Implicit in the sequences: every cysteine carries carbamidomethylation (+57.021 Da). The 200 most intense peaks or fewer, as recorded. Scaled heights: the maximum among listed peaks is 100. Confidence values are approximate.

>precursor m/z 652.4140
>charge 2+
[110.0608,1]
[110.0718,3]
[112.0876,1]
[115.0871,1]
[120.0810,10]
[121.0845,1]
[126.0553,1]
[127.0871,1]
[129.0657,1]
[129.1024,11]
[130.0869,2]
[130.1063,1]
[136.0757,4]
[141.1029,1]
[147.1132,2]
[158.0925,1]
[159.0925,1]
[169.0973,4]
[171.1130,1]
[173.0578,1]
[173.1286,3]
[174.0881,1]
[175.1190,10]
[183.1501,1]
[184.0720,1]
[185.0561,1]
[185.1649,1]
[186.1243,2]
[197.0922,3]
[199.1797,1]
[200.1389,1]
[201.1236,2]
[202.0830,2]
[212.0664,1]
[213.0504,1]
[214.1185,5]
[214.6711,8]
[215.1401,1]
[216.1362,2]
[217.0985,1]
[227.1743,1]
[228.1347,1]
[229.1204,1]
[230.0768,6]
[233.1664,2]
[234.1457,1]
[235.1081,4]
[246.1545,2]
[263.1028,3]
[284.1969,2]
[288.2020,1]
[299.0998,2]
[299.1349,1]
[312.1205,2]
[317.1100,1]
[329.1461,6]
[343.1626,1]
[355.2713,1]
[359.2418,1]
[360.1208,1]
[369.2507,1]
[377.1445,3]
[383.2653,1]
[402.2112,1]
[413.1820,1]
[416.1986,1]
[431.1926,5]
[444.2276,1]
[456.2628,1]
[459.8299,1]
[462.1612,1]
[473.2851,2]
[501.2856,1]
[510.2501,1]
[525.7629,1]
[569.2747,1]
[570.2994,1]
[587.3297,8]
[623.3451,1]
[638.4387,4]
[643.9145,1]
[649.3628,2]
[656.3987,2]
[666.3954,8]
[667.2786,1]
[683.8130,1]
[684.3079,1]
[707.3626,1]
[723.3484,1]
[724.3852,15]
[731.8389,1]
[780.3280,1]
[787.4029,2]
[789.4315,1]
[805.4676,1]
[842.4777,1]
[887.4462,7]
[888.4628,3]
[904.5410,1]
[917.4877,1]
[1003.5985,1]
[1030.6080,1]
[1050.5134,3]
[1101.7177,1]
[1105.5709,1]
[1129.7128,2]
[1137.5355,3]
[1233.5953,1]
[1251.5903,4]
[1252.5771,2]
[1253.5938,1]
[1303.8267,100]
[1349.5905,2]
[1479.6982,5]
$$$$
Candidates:
#1 LGIVVRPPPSLR (prob. 0.90)
Formula: C60H106N18O14
Calculated monoisotopic mass: 1302.8136 Da
Mass error: -0.1 ppm
Bond coverage: 6 of 11
Taxon: Brachypodium distachyon
Observed mass: 1302.813 Da
Peak identities: R-NH3 immonium = 112.09 | y1-NH3 = 158.09 | b2 = 171.11 | y1 = 175.12 | b3 = 284.20 | y2 = 288.20 | a4 = 355.27 | b7-H2O²⁺ = 359.24 | b4 = 383.27 | b6 = 638.44 | y6-NH3 = 649.36 | y6 = 666.40 | y7-NH3 = 805.47 | y8-NH3 = 904.54 | y9-NH3 = 1003.60 | a11 = 1101.72 | b11 = 1129.71 | precursor = 1303.83

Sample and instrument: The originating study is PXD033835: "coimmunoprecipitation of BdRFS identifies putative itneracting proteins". Organism(s): Brachypodium distachyon. Sample conditions: material: leaf; health: healthy; extract: co-immunoprecipitation eluate, in-gel trypsin digest. Protein cleavage by trypsin. Spectrometer: Q Exactive HF. Fragment m/z values are singly charged equivalents where a charge could be assigned, and as recorded otherwise.